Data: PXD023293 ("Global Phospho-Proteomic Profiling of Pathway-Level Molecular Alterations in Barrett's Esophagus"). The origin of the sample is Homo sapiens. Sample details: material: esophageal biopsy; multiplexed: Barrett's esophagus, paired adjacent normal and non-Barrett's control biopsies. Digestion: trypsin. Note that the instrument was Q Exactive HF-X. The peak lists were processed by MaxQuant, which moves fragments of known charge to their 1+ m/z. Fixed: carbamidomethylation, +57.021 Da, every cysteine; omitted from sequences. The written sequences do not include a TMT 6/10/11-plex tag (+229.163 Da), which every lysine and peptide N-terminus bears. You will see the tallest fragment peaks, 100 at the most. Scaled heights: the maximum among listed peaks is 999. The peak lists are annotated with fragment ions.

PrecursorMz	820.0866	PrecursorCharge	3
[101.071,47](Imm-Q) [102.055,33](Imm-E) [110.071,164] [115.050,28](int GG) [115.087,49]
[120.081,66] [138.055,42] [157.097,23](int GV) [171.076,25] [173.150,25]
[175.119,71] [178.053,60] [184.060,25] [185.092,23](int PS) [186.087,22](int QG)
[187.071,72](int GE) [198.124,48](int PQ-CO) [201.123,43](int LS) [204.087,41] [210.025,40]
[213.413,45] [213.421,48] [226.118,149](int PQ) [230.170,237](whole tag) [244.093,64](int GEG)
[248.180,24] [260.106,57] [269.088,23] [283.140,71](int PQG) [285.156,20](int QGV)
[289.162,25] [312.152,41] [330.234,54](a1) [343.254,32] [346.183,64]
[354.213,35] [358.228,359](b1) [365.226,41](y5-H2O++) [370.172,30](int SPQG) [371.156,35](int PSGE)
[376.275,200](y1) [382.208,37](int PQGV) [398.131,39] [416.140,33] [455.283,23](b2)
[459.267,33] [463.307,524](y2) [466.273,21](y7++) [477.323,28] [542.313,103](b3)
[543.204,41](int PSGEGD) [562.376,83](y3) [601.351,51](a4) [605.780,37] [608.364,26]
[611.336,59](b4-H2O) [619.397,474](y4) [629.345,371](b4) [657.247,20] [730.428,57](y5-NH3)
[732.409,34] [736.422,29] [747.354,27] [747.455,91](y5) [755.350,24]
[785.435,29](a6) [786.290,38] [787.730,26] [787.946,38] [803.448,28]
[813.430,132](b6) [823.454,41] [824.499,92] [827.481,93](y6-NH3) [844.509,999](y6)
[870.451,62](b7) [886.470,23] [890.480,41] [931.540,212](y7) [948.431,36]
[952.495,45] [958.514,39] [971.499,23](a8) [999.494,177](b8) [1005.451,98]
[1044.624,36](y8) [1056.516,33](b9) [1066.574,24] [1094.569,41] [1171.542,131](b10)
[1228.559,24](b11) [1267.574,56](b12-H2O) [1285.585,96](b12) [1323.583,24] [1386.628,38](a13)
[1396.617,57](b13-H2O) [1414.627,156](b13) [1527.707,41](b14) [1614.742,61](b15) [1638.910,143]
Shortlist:
1) QPSSPSGEGDGGELSPQGVSK, probability 99%
Mods: only the fixed ones
Formula: C97[13C]8H170N26[15N]2O39
Theoretical neutral mass: 2457.2389 Da
Matched intensity: 74%
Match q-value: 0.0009
Species: Homo sapiens
Measured neutral mass: 2457.238 Da
Order not fixed by the main ion series: P5-S6